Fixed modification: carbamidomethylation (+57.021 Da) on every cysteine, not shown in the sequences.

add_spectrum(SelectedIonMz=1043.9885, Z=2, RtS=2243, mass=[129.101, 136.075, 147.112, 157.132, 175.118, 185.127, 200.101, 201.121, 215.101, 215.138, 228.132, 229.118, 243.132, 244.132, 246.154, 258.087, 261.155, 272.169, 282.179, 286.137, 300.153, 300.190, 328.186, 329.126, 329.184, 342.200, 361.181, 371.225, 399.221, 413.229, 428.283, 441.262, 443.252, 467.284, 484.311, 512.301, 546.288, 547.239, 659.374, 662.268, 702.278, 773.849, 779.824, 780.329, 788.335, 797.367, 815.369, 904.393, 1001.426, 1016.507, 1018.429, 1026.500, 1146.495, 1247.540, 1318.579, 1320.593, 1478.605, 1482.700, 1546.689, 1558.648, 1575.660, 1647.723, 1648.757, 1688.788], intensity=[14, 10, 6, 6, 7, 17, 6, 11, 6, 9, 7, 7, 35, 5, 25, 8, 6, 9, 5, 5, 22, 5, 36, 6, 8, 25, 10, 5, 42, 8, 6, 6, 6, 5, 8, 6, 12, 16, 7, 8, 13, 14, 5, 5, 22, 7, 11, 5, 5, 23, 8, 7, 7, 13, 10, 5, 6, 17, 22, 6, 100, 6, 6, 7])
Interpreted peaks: y14 at 1575.660, b4 at 399.221, b3 at 328.186, int EL at 243.132, y2 at 246.154, int DIA at 300.153, y14^2+ at 788.335, int IA at 185.127, y5 at 547.239, y11 at 1247.540, int DI-CO at 201.121, y12 at 1318.579, y3 at 361.181, int EL-CO at 215.138, y9 at 1018.429, int PC at 258.087, y6 at 662.268, a5 at 484.311, y1 at 175.118, int DI at 229.118, y10 at 1146.495, y13 at 1478.605, int PCA at 329.126, b2 at 215.101, int IA-CO at 157.132, b5 at 512.301, int ALP at 282.179, a3 at 300.190, a4 at 371.225, y14-NH3^2+ M+1 at 780.329, y8 at 904.393, y14-NH3^2+ at 779.824
Peptide call: VDIALPCATQNELDADDAR 99%
PTMs: only the fixed ones
Calculated mass: 2085.9637 Da
Intensity explained: 62%
Backbone bonds with an ion: 15 of 18

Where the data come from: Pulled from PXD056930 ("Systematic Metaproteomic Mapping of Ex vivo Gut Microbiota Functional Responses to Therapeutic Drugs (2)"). Recorded for this sample: organism: human gut metagenome; material: feces (ex vivo cultured gut microbiota). The digest was prepared with trypsin. Instrument and fragmentation method: Orbitrap Exploris 480, HCD.